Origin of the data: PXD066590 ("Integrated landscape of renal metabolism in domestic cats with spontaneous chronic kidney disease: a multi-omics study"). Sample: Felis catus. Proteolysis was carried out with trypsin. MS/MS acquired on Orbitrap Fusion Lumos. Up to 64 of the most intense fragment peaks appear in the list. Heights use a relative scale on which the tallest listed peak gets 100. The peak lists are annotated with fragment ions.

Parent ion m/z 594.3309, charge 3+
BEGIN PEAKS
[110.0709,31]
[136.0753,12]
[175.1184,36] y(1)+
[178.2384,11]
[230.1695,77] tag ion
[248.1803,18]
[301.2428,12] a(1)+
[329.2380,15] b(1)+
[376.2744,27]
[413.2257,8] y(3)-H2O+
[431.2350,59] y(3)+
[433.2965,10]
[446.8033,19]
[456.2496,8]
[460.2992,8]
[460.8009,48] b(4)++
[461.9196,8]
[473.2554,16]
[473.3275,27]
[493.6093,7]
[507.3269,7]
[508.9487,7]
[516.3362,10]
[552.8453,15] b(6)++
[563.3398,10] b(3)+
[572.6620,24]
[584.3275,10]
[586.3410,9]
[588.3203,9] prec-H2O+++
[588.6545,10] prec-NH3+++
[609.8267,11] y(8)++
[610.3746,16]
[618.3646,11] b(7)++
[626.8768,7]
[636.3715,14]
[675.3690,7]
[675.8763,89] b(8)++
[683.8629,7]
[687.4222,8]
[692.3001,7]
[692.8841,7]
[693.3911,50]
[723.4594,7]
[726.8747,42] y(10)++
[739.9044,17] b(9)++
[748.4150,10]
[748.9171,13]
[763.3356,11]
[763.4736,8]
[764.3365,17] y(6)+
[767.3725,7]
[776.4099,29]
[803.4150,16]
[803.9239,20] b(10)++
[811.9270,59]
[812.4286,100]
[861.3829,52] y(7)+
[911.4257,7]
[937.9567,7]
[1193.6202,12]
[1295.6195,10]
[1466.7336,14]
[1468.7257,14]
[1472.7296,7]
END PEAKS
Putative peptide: (+229.16)-VSFK(+229.16)PSMDQQR (prob. 99%)
Elemental formula: C72[13C]8H131N19[15N]2O22S
Calculated mass: 1779.9707 Da
Mass error: +0.1 ppm
Explained intensity: 44%
Bonds covered: 9 of 10
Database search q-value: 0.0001
Protein's organism: Felis catus
Order taken from the database: S2-F3